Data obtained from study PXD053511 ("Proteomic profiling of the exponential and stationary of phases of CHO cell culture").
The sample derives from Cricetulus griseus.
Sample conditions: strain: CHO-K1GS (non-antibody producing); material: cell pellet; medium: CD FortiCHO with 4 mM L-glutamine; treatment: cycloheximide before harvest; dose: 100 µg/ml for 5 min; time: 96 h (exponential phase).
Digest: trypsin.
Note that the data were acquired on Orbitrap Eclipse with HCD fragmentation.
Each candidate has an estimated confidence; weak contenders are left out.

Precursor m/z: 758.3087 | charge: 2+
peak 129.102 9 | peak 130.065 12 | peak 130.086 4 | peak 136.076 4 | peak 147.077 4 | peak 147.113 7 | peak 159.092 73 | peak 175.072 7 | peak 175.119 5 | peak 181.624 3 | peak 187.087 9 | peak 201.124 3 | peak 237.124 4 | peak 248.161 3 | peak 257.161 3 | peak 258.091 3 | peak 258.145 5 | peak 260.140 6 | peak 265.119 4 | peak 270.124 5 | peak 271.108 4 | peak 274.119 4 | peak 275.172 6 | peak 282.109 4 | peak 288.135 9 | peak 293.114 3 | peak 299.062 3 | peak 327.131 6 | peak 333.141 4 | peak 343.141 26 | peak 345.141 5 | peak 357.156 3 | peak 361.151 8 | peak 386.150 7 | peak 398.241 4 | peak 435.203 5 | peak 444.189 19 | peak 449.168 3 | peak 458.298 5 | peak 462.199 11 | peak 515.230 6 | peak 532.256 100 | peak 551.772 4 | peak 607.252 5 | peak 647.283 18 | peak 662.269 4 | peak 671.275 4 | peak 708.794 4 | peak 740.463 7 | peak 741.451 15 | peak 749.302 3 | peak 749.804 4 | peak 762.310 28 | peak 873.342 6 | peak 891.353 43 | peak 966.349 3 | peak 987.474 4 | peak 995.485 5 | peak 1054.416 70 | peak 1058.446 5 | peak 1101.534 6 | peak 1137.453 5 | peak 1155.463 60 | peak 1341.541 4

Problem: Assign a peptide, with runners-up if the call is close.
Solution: {"SSWTYEDDPC[Carbamidomethyl]QK": "99%"}

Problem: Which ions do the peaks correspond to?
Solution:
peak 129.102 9 [y1-H2O] | peak 130.065 12 [?] | peak 130.086 4 [y1-NH3] | peak 136.076 4 [Imm-Y] | peak 147.077 4 [a2] | peak 147.113 7 [y1] | peak 159.092 73 [Imm-W] | peak 175.072 7 [b2] | peak 175.119 5 [?] | peak 181.624 3 [?] | peak 187.087 9 [?] | peak 201.124 3 [?] | peak 237.124 4 [internal TY-CO] | peak 248.161 3 [?] | peak 257.161 3 [y2-H2O] | peak 258.091 3 [internal PC[Carbamidomethyl]] | peak 258.145 5 [y2-NH3] | peak 260.140 6 [internal WT-CO] | peak 265.119 4 [internal TY] | peak 270.124 5 [internal WT-H2O] | peak 271.108 4 [?] | peak 274.119 4 [internal SW] | peak 275.172 6 [y2] | peak 282.109 4 [?] | peak 288.135 9 [internal WT] | peak 293.114 3 [internal YE] | peak 299.062 3 [?] | peak 327.131 6 [?] | peak 333.141 4 [?] | peak 343.141 26 [b3-H2O] | peak 345.141 5 [?] | peak 357.156 3 [?] | peak 361.151 8 [b3] | peak 386.150 7 [internal PC[Carbamidomethyl]Q] | peak 398.241 4 [?] | peak 435.203 5 [y3] | peak 444.189 19 [b4-H2O] | peak 449.168 3 [?] | peak 458.298 5 [?] | peak 462.199 11 [b4] | peak 515.230 6 [y4-NH3] | peak 532.256 100 [y4] | peak 551.772 4 [?] | peak 607.252 5 [b5-H2O] | peak 647.283 18 [y5] | peak 662.269 4 [y10-H2O(2+)] | peak 671.275 4 [y10(2+)] | peak 708.794 4 [?] | peak 740.463 7 [?] | peak 741.451 15 [?] | peak 749.302 3 [parent-H2O(2+)] | peak 749.804 4 [parent-H2O(2+) M+1] | peak 762.310 28 [y6] | peak 873.342 6 [y7-H2O] | peak 891.353 43 [y7] | peak 966.349 3 [b8-H2O] | peak 987.474 4 [?] | peak 995.485 5 [?] | peak 1054.416 70 [y8] | peak 1058.446 5 [?] | peak 1101.534 6 [?] | peak 1137.453 5 [y9-H2O] | peak 1155.463 60 [y9] | peak 1341.541 4 [y10]

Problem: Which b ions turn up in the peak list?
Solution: b2, b3 and b4.